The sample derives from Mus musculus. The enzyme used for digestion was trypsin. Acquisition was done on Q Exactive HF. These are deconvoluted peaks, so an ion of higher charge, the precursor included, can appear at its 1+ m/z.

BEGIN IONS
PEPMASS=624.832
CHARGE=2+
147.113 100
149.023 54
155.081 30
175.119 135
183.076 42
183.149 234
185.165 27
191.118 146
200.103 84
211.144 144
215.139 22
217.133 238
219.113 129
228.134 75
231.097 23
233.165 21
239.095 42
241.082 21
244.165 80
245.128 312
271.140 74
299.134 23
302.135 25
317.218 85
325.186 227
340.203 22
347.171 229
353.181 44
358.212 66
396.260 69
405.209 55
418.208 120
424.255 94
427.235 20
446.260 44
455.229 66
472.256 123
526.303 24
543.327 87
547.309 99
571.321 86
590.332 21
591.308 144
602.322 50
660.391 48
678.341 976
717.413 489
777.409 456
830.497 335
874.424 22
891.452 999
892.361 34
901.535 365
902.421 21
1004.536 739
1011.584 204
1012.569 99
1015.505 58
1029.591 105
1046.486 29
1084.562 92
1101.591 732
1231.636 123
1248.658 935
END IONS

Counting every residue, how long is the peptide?
It has 11 residues.

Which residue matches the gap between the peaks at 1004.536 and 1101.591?
The spacing of 97.055 matches proline (P), whose residue mass is 97.053.

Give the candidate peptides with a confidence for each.
FPLNVSSVTER
Est. probability: 99%
Other possibilities: -

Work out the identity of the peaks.
175.12 = y1, 405.21 = y3, 591.31 = y5, 678.34 = y6, 777.41 = y7, 891.45 = y8, 1004.54 = y9, 1101.59 = y10, 245.13 = b2, 358.21 = b3, 472.26 = b4, 571.32 = b5, 874.42 = y8-NH3, 1084.56 = y10-NH3, 340.20 = b3-H2O, 455.23 = b4-NH3, 217.13 = a2, 543.33 = a5, 1248.66 = precursor, 183.15 = internal PL-CO, 211.14 = internal PL, 228.13 = internal LN, 231.10 = internal TE, 325.19 = internal PLN, 424.26 = internal PLNV